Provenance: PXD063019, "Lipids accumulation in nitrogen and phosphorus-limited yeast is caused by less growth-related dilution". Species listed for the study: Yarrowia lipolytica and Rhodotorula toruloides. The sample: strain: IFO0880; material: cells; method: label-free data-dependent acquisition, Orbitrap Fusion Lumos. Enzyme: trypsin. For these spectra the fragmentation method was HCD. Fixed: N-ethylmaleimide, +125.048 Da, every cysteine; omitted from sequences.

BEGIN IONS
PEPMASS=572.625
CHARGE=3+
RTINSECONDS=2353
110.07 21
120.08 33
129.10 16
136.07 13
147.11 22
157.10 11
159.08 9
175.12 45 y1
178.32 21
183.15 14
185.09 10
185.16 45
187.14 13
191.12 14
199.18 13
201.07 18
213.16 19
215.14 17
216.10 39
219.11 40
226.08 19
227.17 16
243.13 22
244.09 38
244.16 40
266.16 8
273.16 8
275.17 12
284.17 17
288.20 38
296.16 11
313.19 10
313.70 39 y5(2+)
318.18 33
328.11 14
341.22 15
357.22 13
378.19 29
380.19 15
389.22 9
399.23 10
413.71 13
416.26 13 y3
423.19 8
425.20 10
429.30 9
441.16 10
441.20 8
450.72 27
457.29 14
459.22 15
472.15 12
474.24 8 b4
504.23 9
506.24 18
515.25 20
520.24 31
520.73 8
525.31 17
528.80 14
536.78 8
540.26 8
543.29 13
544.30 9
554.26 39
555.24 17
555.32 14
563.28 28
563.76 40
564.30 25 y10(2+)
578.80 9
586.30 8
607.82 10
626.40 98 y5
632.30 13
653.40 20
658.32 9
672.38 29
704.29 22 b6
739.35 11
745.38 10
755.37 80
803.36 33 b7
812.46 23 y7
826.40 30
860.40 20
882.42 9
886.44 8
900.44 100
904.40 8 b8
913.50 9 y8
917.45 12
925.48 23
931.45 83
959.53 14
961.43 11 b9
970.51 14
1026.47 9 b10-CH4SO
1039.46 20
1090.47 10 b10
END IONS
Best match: KPM(+15.99)TDDVTGEPLIQR (0.98)
Modifications: oxidation on M3 | Calculated monoisotopic mass: 1714.8560 Da | Explained intensity: 17% | Backbone bonds with an ion: 9 of 14 | Observed mass: 1714.853 Da | Order not shown by the fragments: K1-T4, P11-L12, I13-Q14